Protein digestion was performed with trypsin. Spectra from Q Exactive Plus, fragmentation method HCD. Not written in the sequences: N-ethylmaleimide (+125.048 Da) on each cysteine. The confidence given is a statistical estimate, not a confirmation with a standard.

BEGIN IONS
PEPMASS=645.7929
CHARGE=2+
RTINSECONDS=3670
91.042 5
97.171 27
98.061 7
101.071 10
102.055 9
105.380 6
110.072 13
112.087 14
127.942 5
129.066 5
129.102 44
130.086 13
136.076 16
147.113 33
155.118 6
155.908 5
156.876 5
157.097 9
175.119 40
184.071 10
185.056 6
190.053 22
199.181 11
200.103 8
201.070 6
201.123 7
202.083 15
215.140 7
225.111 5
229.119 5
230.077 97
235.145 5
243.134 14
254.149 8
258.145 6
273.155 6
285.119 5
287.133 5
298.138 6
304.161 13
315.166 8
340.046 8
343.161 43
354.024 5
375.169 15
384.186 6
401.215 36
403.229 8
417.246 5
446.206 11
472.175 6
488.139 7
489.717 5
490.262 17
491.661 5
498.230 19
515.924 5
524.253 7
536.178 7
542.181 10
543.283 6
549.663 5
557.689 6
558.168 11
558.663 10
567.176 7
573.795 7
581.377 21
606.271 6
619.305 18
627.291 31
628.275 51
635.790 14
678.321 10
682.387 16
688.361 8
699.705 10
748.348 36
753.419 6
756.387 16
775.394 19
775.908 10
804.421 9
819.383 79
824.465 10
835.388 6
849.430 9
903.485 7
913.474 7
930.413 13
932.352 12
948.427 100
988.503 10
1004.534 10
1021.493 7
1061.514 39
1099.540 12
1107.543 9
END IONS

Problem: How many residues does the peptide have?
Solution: Residues: 11.

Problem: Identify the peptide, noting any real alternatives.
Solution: NDIEAEESVER
Probability correct: 0.99

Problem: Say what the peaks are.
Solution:
102.055,imm(E)
112.087,imm(R-NH3)
175.119,y_1
202.083,a_2
230.077,b_2
287.133,y_2-NH3
304.161,y_2
315.166,a_3
343.161,b_3
403.229,y_3
490.262,y_4
619.305,y_5
748.348,y_6
819.383,y_7
930.413,y_8-H2O
948.427,y_8
1061.514,y_9

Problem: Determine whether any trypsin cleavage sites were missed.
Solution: No site was missed.

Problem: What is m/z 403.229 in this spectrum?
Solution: m/z 403.229: y_3, the last 3 residues (VER), charge 1+.

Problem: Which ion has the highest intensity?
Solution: You are looking at y_8 at m/z 948.427, which corresponds to the last 8 residues (EAEESVER), charge 1+.

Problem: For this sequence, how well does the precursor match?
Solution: Theory gives m/z 645.7940; the error is then -1.8 ppm.